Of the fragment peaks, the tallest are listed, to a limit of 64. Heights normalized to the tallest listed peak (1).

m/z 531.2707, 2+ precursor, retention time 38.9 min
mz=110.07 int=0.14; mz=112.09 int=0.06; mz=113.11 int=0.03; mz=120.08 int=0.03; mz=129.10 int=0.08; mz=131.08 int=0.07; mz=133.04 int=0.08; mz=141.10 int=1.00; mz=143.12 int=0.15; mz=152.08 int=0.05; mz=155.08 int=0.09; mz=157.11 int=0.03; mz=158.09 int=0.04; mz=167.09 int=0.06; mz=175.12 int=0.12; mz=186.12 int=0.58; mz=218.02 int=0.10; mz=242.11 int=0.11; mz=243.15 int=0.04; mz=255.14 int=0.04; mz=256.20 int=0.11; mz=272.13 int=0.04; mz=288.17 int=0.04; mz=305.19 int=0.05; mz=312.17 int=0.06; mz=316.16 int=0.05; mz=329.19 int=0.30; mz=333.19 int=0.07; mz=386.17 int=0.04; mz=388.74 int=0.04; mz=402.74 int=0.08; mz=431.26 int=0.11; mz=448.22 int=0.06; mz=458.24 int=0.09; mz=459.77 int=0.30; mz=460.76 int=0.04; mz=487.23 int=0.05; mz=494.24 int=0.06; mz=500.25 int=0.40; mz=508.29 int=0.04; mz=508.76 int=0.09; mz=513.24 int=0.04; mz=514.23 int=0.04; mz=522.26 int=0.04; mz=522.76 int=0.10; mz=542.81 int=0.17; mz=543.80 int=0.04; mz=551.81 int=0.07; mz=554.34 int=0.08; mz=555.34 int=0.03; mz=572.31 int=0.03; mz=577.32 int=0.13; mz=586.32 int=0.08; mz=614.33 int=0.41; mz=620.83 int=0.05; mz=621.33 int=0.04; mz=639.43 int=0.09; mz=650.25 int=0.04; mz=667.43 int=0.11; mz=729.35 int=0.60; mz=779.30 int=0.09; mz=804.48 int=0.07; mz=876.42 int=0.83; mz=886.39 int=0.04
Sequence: [Carbamidomethyl]-KFDGVEGPR (85%); else K[Carbamidomethyl]FDGVEGPR (5%)
Calculated mass: 1060.5302 Da | Precursor mass error: -3.1 ppm | Cleavages seen: 6 of 8 | Protein match: La-related protein 1 (LARP1, Q6PKG0) | Position in protein: 367-375 | Protein's organism: Homo sapiens | Order not shown by the fragments: G4-V5, G7-P8
Assignments for the leading candidate:
- R-NH3 immonium, 112.09
- F immonium, 120.08
- int(GP), 155.08
- y1-H2O, 157.11
- y1-NH3, 158.09
- y1, 175.12
- b1, 186.12
- y2-NH3, 255.14
- a2, 305.19
- y3-NH3, 312.17
- b2-NH3, 316.16
- y3, 329.19
- b2, 333.19
- b3, 448.22
- y4, 458.24
- b4-H2O, 487.23
- prec-H2O²⁺, 522.26
- prec-NH3²⁺, 522.76
- y6, 614.33
- y7, 729.35
- y8, 876.42

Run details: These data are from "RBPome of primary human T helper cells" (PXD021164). Material from Homo sapiens was analysed. For digestion, trypsin was used. The instrument was Q Exactive HF, and the fragmentation method was HCD.